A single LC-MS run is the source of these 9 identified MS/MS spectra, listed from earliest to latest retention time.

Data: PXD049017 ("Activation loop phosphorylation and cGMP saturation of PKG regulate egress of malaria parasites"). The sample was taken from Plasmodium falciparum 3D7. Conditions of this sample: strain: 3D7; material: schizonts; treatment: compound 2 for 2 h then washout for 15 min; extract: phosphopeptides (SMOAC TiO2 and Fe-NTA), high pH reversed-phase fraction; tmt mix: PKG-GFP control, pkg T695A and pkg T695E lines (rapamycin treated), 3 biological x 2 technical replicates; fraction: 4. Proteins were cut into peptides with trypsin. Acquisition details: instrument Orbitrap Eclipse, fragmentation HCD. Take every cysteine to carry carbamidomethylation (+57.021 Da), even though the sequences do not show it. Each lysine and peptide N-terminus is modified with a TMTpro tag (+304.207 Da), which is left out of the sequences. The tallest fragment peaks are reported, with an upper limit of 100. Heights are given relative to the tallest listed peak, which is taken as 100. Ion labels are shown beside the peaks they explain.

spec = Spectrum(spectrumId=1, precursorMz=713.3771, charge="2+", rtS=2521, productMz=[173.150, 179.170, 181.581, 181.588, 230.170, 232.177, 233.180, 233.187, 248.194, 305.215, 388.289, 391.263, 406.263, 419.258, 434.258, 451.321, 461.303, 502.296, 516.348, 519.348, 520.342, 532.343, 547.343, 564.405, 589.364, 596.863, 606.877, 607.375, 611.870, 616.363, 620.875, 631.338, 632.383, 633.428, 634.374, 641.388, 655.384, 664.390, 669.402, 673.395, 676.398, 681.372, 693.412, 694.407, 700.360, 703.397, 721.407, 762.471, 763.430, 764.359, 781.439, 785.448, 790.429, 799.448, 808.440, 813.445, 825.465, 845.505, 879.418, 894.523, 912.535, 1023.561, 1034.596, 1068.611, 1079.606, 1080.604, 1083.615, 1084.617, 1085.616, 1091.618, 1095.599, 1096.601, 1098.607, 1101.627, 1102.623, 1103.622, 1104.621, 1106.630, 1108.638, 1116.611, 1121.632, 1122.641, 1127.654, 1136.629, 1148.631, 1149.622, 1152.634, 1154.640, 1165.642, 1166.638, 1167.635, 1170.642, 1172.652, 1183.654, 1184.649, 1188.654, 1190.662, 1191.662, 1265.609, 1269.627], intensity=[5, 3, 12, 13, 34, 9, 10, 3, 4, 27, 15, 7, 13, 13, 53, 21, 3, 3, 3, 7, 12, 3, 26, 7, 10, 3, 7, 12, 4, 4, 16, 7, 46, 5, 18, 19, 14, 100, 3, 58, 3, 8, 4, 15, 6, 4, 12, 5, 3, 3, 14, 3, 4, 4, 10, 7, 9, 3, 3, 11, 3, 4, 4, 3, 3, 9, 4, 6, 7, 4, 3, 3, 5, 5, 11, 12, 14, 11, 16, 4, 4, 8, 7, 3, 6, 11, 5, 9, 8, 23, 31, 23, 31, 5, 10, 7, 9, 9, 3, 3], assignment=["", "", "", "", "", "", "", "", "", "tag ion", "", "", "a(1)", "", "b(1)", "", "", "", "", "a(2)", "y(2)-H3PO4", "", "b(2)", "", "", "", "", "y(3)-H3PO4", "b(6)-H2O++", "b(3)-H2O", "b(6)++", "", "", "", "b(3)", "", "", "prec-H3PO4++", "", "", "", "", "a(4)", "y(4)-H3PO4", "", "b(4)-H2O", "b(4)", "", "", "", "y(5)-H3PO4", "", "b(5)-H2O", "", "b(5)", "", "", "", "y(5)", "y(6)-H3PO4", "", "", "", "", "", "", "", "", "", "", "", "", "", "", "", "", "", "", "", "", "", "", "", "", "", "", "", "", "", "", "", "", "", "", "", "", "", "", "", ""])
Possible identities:
1. EISSSKS[Phospho] (prob. 0.95)
Mods: phosphorylation on S7
Precursor neutral mass: 1424.740 Da
Order taken from the database: none

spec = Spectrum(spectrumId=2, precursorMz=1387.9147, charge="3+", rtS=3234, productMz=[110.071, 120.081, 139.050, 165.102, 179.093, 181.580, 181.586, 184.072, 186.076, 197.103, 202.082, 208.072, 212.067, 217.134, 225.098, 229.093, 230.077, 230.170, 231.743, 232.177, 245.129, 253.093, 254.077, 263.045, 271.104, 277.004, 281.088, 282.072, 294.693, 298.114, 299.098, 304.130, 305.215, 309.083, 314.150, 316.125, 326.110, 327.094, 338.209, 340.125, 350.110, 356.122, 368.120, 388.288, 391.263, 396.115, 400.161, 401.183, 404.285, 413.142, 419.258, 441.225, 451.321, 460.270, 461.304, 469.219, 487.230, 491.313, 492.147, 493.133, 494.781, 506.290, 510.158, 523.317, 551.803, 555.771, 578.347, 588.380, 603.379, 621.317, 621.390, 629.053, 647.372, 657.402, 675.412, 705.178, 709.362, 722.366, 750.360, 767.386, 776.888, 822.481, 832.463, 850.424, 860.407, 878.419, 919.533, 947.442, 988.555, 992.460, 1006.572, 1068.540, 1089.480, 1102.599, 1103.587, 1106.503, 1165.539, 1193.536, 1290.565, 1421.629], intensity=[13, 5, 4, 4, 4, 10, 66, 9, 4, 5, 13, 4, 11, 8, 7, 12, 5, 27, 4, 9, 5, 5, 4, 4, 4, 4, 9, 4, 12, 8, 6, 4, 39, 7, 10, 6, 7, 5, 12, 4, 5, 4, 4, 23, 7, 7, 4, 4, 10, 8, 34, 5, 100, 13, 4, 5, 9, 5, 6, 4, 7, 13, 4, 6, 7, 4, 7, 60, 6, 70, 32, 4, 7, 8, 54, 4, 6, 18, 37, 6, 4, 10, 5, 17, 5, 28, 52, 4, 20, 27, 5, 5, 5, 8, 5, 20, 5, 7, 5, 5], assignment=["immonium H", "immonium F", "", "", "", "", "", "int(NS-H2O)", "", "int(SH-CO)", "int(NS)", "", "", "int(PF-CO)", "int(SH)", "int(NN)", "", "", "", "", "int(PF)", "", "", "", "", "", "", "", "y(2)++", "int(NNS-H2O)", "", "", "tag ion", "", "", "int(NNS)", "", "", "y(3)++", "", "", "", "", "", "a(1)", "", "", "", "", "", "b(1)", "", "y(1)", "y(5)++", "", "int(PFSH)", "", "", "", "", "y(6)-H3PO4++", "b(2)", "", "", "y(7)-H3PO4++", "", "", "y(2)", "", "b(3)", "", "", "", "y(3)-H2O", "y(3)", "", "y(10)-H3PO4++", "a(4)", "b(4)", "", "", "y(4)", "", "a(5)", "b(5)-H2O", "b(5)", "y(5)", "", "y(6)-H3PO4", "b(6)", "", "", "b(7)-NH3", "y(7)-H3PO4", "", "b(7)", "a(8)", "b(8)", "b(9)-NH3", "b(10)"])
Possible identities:
1. NSDEQNNSNNNNNNSSSSNFCSNNNS[Phospho]PFSHK (prob. 0.98)
Mods: phosphorylation on S26
Precursor neutral mass: 4160.722 Da
Order taken from the database: N11-S26

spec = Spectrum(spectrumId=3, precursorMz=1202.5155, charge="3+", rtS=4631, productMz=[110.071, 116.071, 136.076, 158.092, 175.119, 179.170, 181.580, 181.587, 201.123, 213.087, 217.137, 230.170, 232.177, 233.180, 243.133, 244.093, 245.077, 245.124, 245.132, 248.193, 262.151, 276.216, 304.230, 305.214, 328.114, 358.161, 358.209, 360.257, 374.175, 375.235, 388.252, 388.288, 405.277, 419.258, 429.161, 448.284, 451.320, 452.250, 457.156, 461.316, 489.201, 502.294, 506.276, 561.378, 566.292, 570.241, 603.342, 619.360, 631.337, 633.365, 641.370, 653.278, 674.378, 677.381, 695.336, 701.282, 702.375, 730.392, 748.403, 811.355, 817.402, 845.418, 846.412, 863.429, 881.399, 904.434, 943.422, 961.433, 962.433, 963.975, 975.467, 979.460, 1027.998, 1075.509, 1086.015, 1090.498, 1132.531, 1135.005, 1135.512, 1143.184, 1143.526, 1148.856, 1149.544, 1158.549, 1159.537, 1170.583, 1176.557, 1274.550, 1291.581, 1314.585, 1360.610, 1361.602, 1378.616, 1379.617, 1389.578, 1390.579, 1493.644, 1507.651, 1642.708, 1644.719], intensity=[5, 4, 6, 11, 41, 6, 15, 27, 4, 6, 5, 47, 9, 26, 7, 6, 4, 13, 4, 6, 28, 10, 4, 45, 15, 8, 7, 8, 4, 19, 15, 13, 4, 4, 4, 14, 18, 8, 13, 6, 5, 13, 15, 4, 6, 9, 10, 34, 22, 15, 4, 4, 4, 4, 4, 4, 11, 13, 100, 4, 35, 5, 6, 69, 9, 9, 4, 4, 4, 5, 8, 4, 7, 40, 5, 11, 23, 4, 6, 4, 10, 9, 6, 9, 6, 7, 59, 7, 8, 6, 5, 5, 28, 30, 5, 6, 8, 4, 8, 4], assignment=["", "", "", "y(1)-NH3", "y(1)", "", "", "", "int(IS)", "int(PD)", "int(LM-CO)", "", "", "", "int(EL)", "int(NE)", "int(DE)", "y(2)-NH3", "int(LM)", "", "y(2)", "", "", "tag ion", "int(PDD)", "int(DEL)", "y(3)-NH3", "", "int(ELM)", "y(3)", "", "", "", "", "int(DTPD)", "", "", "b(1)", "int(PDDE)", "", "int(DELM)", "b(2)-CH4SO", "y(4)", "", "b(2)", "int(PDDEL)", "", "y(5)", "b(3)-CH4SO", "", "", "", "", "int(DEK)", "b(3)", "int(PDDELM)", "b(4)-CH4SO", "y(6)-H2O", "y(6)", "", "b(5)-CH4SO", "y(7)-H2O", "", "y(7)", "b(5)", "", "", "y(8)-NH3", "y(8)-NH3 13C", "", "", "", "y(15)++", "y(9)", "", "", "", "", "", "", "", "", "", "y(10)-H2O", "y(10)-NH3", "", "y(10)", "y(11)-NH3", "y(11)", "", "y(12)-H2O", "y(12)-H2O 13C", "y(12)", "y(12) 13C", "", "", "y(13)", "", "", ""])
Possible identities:
1. M[Oxidation]NEADS[Phospho]ADSDDEKDSDTPDDELMISR (prob. 0.85)
2. M[Oxidation]NEADSADS[Phospho]DDEKDSDTPDDELMISR (prob. 0.10)
Mods: oxidation on M1 and phosphorylation on S6
Precursor neutral mass: 3604.525 Da
Order taken from the database: A4-D5, S6-D11, E12-K13, P18-D19

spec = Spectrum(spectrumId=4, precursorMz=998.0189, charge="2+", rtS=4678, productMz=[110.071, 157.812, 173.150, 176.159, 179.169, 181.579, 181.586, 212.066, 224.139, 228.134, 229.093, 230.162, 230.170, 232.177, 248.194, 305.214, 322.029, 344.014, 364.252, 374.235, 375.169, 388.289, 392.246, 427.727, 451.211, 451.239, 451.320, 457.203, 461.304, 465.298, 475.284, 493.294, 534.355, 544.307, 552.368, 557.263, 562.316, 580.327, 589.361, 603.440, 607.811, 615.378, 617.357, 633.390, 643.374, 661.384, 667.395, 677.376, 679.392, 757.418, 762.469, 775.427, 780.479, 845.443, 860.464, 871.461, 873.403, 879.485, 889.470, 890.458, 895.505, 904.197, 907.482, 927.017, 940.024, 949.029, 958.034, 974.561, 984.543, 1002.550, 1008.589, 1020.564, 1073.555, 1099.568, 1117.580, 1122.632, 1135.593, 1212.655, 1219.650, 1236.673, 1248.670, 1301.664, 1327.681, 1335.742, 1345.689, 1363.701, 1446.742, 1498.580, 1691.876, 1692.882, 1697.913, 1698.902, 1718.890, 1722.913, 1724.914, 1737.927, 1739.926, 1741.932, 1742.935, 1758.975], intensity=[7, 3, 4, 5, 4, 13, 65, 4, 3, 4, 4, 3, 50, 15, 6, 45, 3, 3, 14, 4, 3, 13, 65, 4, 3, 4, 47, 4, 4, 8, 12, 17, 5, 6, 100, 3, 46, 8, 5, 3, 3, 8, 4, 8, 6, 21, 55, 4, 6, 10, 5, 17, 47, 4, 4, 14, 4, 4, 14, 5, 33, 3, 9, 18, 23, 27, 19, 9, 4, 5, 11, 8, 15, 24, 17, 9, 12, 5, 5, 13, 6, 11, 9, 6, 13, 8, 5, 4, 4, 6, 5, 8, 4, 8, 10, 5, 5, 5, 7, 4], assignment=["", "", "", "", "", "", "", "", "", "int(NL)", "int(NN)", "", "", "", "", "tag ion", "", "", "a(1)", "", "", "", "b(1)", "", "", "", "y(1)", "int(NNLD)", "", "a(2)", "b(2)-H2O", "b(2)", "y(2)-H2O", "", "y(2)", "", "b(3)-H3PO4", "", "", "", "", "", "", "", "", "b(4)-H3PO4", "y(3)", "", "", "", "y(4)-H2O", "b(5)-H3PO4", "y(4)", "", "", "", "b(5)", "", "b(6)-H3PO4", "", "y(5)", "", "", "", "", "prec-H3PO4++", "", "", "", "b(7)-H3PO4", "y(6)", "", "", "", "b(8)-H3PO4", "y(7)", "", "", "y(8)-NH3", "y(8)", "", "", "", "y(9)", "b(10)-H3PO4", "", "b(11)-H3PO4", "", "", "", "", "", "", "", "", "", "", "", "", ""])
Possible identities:
1. STS[Phospho]VNNLDIDTK (prob. 0.99)
Mods: phosphorylation on S3
Precursor neutral mass: 1994.023 Da
Order taken from the database: none

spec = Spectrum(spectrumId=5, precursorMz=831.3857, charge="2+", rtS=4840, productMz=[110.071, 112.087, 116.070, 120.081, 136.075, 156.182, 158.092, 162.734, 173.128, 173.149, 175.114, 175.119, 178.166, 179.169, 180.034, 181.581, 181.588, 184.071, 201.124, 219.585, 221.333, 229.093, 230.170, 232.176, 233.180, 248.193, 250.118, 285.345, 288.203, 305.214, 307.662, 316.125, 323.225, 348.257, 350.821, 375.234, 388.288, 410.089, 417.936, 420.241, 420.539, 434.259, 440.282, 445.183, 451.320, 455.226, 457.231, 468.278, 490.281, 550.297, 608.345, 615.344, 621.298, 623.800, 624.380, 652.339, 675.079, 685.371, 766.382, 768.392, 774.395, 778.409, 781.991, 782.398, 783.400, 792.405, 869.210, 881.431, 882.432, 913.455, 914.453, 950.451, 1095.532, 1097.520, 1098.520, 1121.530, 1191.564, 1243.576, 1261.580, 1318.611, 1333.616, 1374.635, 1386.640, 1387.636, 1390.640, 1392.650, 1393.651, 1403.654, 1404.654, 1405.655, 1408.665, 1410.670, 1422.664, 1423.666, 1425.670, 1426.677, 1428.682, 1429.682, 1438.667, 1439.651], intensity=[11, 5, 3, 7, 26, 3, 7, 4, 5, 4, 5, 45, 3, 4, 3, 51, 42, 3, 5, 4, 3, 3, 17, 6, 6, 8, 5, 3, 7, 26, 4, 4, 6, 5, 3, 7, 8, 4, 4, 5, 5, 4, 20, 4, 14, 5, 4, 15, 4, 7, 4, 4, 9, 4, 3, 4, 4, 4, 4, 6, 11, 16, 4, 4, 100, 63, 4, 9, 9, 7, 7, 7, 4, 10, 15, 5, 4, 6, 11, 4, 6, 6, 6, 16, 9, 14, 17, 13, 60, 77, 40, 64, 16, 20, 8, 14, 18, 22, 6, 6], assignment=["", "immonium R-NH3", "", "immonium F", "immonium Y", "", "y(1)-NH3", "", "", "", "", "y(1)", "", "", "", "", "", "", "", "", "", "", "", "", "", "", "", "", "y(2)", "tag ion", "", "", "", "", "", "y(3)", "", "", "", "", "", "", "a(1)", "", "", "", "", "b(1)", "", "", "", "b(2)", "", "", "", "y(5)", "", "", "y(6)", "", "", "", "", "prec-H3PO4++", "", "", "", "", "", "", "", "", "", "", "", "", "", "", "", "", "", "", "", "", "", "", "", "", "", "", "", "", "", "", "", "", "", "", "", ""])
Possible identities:
1. YFS[Phospho]NNYNSLR (prob. 0.90)
Mods: phosphorylation on S3
Precursor neutral mass: 1660.757 Da
Order taken from the database: S3-N4, Y6-N7

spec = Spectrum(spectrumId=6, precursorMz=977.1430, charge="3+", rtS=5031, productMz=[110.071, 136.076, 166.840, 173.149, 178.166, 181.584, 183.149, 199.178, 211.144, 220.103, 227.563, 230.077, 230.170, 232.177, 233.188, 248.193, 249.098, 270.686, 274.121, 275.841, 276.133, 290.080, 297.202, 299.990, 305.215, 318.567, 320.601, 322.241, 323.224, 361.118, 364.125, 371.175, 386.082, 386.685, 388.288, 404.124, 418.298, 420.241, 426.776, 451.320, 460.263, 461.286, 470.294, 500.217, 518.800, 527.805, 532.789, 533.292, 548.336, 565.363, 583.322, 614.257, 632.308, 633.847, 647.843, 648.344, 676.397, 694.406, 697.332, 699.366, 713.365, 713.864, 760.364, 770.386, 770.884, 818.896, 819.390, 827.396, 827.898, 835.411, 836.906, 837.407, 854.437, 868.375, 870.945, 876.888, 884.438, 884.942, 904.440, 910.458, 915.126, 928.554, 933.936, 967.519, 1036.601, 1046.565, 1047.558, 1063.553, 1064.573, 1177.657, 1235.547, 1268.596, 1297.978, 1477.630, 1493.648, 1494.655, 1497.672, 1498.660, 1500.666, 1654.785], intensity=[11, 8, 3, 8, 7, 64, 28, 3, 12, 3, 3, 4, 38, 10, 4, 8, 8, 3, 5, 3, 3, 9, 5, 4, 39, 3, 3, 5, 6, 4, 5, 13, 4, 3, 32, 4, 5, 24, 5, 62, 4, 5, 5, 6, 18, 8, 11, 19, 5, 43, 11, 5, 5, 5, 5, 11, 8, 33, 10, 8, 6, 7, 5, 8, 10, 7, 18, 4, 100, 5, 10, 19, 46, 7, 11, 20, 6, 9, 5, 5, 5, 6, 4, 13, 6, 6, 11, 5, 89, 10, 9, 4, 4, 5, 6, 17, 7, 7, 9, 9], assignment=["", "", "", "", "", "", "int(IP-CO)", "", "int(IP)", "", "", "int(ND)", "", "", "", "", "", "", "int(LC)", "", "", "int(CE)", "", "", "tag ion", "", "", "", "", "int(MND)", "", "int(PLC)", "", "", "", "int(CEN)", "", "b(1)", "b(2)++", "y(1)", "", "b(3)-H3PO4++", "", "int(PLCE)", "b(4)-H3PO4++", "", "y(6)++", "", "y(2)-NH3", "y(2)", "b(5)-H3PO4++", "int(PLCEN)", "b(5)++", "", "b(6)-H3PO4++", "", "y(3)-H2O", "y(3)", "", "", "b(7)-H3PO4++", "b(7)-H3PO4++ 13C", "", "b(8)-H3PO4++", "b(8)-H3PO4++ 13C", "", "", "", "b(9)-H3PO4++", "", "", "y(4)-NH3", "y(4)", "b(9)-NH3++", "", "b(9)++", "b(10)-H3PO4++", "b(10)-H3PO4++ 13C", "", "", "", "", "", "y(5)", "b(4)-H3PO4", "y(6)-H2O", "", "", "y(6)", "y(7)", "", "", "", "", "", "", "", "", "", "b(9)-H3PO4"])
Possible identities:
1. DKS[Phospho]DEEMNDIPLCENK (prob. 0.99)
Mods: phosphorylation on S3
Precursor neutral mass: 2928.407 Da
Order taken from the database: S3-E5, E6-D9

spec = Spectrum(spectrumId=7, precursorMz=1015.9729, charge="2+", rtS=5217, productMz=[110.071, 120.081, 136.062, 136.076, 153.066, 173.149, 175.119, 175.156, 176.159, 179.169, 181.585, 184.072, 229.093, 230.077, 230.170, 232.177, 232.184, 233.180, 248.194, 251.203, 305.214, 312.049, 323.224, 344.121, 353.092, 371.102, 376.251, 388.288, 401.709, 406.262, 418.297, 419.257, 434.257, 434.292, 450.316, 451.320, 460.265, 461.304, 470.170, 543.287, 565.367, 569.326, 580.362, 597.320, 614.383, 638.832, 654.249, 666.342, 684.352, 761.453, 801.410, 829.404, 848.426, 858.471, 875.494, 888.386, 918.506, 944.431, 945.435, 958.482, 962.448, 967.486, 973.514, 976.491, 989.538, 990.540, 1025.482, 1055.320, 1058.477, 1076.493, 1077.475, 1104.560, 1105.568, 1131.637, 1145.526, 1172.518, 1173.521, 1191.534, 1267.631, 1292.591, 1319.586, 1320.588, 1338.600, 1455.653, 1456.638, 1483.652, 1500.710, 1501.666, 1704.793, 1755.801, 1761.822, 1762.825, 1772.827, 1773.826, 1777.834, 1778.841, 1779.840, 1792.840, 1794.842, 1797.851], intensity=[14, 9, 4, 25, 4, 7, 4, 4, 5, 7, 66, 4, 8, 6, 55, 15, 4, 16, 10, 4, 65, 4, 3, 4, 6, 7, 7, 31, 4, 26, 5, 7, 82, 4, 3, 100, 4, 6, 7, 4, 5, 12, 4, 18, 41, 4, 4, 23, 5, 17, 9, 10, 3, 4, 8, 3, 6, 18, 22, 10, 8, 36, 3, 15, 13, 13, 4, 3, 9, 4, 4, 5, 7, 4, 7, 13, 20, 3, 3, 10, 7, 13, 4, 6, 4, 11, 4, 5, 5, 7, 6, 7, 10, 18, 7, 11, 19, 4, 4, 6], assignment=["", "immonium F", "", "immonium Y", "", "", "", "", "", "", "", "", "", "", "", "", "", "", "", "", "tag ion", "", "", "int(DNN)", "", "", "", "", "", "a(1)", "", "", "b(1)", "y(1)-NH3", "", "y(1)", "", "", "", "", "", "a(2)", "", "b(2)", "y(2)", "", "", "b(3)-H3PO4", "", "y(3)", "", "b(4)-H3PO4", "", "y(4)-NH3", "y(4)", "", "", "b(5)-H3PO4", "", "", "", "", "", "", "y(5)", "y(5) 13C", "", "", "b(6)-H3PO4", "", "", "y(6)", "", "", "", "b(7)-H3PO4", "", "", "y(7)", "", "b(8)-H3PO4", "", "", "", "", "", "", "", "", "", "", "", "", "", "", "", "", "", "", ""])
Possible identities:
1. EYS[Phospho]YDNNFYK (prob. 0.99)
Mods: phosphorylation on S3
Precursor neutral mass: 2029.931 Da
Order taken from the database: none

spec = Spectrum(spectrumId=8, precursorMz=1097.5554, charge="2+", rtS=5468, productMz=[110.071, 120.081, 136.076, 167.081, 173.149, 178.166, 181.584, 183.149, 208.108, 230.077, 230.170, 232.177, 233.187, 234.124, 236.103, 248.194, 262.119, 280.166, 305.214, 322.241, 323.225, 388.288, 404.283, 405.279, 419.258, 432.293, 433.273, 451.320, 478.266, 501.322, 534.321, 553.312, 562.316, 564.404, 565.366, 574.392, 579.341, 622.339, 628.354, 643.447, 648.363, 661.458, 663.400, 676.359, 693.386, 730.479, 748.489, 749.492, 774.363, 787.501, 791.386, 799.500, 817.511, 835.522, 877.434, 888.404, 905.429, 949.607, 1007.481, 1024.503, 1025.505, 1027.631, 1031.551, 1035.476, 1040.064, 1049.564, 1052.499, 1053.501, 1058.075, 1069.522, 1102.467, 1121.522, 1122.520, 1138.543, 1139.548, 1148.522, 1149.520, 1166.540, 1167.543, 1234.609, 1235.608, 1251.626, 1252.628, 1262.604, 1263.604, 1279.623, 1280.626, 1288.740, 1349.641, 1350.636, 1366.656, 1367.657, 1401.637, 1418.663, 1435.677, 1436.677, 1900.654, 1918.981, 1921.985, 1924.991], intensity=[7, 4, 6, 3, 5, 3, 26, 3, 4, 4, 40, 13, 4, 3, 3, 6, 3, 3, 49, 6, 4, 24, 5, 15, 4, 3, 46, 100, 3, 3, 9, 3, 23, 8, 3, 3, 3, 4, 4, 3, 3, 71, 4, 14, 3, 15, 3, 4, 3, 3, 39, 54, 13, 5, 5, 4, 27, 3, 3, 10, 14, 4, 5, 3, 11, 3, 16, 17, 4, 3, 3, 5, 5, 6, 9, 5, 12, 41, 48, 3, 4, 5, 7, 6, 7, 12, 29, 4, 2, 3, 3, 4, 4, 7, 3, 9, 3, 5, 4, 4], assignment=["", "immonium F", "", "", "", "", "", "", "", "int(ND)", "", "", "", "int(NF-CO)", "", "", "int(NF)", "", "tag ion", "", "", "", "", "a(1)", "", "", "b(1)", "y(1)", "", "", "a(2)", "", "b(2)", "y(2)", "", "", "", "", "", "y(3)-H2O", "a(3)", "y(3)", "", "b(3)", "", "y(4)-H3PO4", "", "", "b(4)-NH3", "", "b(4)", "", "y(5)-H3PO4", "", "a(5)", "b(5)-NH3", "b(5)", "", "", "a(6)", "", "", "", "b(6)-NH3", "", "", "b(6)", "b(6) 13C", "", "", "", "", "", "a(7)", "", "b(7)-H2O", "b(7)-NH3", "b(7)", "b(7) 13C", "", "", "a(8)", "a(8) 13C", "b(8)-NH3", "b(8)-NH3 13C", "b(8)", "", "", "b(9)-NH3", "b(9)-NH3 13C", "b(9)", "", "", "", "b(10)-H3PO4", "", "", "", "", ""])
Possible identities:
1. QENDNFNISS[Phospho]PLK (prob. 0.95)
Mods: phosphorylation on S10
Precursor neutral mass: 2193.096 Da
Order taken from the database: none

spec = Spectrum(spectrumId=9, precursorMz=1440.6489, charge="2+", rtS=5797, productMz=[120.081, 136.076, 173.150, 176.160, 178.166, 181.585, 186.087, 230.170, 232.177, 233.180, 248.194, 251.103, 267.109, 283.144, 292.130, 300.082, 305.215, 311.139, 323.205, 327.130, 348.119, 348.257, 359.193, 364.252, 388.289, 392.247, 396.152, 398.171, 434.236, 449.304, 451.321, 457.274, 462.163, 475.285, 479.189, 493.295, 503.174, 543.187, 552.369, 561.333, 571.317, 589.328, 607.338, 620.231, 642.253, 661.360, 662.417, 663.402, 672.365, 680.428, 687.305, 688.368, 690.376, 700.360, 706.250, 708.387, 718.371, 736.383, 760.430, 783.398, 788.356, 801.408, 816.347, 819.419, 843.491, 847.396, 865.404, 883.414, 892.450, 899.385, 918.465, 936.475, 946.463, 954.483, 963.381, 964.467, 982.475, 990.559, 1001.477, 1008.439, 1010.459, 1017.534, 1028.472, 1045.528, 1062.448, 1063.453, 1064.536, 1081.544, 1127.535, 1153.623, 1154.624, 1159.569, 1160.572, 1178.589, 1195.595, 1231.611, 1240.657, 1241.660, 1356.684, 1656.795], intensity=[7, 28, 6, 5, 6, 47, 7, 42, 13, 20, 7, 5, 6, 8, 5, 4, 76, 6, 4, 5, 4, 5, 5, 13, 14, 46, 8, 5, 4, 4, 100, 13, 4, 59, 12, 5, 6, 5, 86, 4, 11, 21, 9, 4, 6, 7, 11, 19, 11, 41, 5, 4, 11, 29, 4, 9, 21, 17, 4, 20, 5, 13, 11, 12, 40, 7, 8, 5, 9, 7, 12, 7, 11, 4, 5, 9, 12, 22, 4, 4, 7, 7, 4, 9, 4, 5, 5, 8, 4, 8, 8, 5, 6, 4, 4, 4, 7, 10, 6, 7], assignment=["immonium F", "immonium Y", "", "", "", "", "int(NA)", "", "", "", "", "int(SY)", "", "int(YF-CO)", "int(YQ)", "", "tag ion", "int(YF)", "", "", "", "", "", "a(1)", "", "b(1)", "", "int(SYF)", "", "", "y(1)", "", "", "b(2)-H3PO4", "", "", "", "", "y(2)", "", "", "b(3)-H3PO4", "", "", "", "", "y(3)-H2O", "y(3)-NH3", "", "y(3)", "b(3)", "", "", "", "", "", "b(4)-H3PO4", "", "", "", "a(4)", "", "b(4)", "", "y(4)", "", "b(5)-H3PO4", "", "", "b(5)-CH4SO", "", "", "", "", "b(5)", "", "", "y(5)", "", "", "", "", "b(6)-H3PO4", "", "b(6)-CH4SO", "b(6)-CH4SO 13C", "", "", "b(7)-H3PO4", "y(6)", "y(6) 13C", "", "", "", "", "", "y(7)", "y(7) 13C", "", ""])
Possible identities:
1. ST[Phospho]NEM[Oxidation]YVNADDSYFYQTK (prob. 0.90)
2. S[Phospho]TNEM[Oxidation]YVNADDSYFYQTK (prob. 0.10)
Mods: phosphorylation on T2 and oxidation on M5
Precursor neutral mass: 2879.283 Da
Order taken from the database: T2-N3, Y6-D11